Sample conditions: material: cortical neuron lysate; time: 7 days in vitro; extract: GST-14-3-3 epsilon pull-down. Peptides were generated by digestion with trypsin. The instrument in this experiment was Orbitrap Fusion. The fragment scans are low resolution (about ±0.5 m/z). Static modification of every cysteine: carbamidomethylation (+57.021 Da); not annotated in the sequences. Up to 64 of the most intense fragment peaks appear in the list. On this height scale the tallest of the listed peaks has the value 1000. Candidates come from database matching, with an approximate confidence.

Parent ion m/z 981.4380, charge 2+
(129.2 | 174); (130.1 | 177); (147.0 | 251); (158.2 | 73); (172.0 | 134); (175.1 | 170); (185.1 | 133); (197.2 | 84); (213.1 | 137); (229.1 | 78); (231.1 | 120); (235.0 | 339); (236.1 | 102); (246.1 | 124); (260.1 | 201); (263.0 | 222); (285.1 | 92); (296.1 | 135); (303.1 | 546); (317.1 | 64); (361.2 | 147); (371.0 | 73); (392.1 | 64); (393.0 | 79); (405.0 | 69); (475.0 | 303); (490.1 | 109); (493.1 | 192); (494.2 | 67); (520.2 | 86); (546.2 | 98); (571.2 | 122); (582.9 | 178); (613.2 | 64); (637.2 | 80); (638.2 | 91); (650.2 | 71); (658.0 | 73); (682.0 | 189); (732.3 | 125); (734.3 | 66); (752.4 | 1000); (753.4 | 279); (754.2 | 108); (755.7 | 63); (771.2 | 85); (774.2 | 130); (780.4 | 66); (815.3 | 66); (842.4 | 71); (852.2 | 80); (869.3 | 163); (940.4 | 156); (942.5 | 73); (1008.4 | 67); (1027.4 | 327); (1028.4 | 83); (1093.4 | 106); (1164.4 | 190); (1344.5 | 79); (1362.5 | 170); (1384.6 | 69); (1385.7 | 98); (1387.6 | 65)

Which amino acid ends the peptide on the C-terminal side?
It is arginine (R).

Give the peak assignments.
158.2 = y1-NH3, 175.1 = y1, 229.1 = b2-NH3, 246.1 = b2, 285.1 = b3-H2O, 303.1 = b3, 582.9 = y9++, 682.0 = y11++, 732.3 = y5, 780.4 = b8-H2O, 869.3 = y6, 940.4 = y7, 1027.4 = y8, 1028.4 = y8 M+1, 1093.4 = b11, 1164.4 = y9, 1344.5 = y11-H2O, 1362.5 = y11

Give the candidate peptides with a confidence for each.
MNGLPSPTHSAHCSFYR
How sure: firm

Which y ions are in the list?
y1, y5, y6, y7, y8, y9 and y11.

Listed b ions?
b2, b3 and b11.